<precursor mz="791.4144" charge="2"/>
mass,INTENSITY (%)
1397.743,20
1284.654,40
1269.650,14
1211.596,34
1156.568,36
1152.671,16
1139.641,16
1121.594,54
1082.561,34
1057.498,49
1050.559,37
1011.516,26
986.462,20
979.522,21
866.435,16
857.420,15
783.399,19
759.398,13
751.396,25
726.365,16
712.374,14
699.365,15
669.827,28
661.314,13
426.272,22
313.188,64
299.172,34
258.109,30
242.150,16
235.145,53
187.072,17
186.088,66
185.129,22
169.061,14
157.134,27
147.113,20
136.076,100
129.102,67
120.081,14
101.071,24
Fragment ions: 136.076 immonium Y | 129.102 y1-H2O | 313.188 b3 | 1057.498 y9 | 1156.568 y10 | 157.134 a2 | 101.071 immonium Q | 426.272 b4 | 185.129 b2 | 986.462 y8 | 147.113 y1 | 699.365 y12²⁺ | 857.420 y7 | 120.081 immonium F | 1269.650 y11
Sequence: AIQIVAESAQNYFK - probable, 90%
Chemical formula: C72H112N18O22
Calculated mass: 1580.8199 Da
Precursor mass error: -3.5 ppm
Explained intensity: 43%
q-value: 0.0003
Organism: Methanococcus maripaludis
Measured neutral mass: 1580.814 Da

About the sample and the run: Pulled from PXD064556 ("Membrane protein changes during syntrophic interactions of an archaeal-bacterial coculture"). The study covers Nitratidesulfovibrio vulgaris str. Hildenborough and Methanococcus maripaludis S2. Conditions of this sample: treatment: monoculture; material: whole cells; medium: CCMA medium, anaerobic, 37 °C; time: stationary phase. The proteins underwent trypsin digestion. MS instrument: Orbitrap Exploris 480 | fragmentation: HCD.